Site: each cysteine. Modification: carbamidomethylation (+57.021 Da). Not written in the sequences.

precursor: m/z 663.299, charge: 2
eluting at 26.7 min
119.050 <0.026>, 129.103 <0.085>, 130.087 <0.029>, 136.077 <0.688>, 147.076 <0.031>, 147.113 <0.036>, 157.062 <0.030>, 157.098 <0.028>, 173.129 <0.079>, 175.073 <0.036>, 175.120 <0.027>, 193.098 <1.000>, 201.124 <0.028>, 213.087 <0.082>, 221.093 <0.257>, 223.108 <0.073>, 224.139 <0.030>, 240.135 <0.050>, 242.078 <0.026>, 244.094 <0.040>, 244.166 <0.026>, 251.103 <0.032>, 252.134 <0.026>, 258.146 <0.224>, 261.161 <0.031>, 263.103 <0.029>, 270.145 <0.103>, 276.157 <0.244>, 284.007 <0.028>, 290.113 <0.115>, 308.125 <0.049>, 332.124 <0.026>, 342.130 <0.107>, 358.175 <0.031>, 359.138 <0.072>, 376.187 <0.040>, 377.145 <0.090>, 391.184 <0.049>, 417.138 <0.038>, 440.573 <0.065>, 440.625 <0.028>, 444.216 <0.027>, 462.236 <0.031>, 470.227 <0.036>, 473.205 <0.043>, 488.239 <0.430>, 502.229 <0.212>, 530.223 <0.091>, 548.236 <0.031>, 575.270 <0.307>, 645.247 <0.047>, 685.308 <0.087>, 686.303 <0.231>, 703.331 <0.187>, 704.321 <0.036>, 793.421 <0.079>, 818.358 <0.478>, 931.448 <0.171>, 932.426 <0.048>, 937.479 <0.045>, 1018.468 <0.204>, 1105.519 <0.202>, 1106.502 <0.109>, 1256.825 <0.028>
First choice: GYSSLDQSPDEK
Est. probability: 99%
Close rivals: none in contention
Chemical formula: C55H84N14O24; Matched intensity: 79%; Cleavages seen: 10 of 11; From protein: Protein FAM219A (FAM219A, Q8IW50); Protein positions: 95-106; Taxon: Homo sapiens; Precursor neutral mass: 1324.583 Da; Order not shown by the fragments: G1-Y2
Explained peaks: 129.103 -> y1-H2O+; 130.087 -> y1-NH3+; 136.077 -> imm Y; 147.076 -> int(SS-CO); 147.113 -> y1+; 157.062 -> int(SS-H2O); 173.129 -> int(SL-CO); 175.073 -> int(SS); 193.098 -> a2+; 201.124 -> int(SL); 213.087 -> int(PD); 221.093 -> b2+; 223.108 -> int(YS-CO); 244.094 -> int(DQ); 251.103 -> int(YS); 258.146 -> y2-H2O+; 276.157 -> y2+; 290.113 -> b3-H2O+; 308.125 -> b3+; 342.130 -> int(PDE); 377.145 -> b4-H2O+; 391.184 -> y3+; 470.227 -> y4-H2O+; 488.239 -> y4+; 575.270 -> y5+; 685.308 -> y6-H2O+; 686.303 -> y6-NH3+; 703.331 -> y6+; 818.358 -> y7+; 931.448 -> y8+; 1018.468 -> y9+; 1105.519 -> y10+

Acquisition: Origin (species): Homo sapiens. For digestion, trypsin was used. Fragmentation was done with HCD.